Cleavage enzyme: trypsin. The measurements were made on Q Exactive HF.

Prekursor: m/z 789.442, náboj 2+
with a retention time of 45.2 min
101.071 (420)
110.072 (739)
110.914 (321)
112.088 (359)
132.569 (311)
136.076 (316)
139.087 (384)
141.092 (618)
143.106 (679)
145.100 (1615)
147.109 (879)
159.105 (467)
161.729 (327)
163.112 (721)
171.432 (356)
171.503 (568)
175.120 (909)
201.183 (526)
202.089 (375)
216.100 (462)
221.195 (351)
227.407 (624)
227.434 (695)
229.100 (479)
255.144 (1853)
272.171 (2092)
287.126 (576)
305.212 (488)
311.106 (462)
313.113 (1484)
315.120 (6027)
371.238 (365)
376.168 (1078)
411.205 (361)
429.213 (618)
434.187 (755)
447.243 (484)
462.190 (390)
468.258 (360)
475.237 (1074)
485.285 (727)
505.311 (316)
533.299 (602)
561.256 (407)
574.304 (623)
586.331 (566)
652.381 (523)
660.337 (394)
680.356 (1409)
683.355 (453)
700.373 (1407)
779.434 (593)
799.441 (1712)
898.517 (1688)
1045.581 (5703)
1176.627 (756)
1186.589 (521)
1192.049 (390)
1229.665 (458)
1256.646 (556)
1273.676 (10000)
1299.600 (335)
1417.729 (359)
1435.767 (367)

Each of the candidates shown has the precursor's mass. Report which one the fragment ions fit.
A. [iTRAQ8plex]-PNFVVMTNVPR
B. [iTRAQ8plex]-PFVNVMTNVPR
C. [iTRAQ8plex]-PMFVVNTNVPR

C, sequence [iTRAQ8plex]-PMFVVNTNVPR. b and y ions with a match: 6 for A, 6 for B and 12 for C.

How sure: 99%
What each peak is: 112.088 immonium R-NH3; 175.120 y1; 255.144 y2-NH3; 272.171 y2; 305.212 whole tag; 371.238 y3; 468.258 y4-NH3; 485.285 y4; 505.311 a2; 533.299 b2; 586.331 y5; 652.381 a3; 683.355 y6-NH3; 700.373 y6; 779.434 b4; 799.441 y7; 898.517 y8; 1045.581 y9; 1176.627 y10